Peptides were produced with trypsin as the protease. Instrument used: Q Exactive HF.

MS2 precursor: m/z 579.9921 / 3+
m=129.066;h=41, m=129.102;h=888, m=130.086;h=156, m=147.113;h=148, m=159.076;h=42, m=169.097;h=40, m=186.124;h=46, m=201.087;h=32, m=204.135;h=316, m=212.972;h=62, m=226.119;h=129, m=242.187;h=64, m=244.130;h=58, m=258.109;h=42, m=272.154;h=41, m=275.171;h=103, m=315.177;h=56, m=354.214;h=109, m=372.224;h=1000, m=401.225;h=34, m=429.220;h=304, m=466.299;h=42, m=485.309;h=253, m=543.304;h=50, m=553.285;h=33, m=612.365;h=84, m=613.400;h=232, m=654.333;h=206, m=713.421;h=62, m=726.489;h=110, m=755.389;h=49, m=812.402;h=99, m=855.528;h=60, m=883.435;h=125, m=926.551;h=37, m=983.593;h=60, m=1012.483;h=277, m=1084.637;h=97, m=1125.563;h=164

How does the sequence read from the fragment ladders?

Charge 3+ and m/z 579.9921 put the neutral mass of the precursor at 1736.954 Da.

From a start of water plus a proton (19.018), the y ions read from the C-terminal end:
y1 147.113: +128.095 = K
y2 204.135: +57.022 = G
y3 275.171: +71.036 = A
y4 372.224: +97.053 = P
y5 485.309: +113.085 = L/I
y6 613.400: +128.091 = K
y7 726.489: +113.089 = L/I
y8 855.528: +129.039 = E
y(n) 983.593: +128.065 = a gap that may be Q, or A + G (this step gives no order)
y(n) 1084.637: +101.044 = T
What remains between the final y ion and the whole peptide (MH+)? 653.32 = a stretch of undetermined residues

b ions: N-terminus first, starting mass one proton (1.007):
b2 159.076: +158.069 = a gap that may be A + S, or G + T (this step gives no order)
b3 315.177: +156.101 = R
b4 429.220: +114.043 = N
b6 654.333: +225.113 = a gap that may be P + Q (this step gives no order)
b7 755.389: +101.056 = T
b8 812.402: +57.013 = G
b9 883.435: +71.033 = A
b10 1012.483: +129.048 = E
b11 1125.563: +113.080 = L/I

Together the steps give <158.069>RN<225.113>TGAELKLPAGK, with each open stretch written as its mass. I and L are not distinguished.

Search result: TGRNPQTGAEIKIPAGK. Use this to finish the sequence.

158.069 = TG (calculated 158.069)
225.113 = PQ (calculated 225.111)
The peptide's calculated mass is 1736.953 Da.

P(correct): 99%
Annotated peaks: internal GA at 129.066; y1-H2O at 129.102; y1-NH3 at 130.086; y1 at 147.113; b2 at 159.076; internal PA at 169.097; y2-H2O at 186.124; internal AE at 201.087; y2 at 204.135; internal PQ at 226.119; internal IK at 242.187; internal GAE at 258.109; y3 at 275.171; b3 at 315.177; y4-H2O at 354.214; y4 at 372.224; a4 at 401.225; b4 at 429.220; y5 at 485.309; y6 at 613.400; b6 at 654.333; y7 at 726.489; b7 at 755.389; b8 at 812.402; y8 at 855.528; b9 at 883.435; y10 at 983.593; b10 at 1012.483; y11 at 1084.637; b11 at 1125.563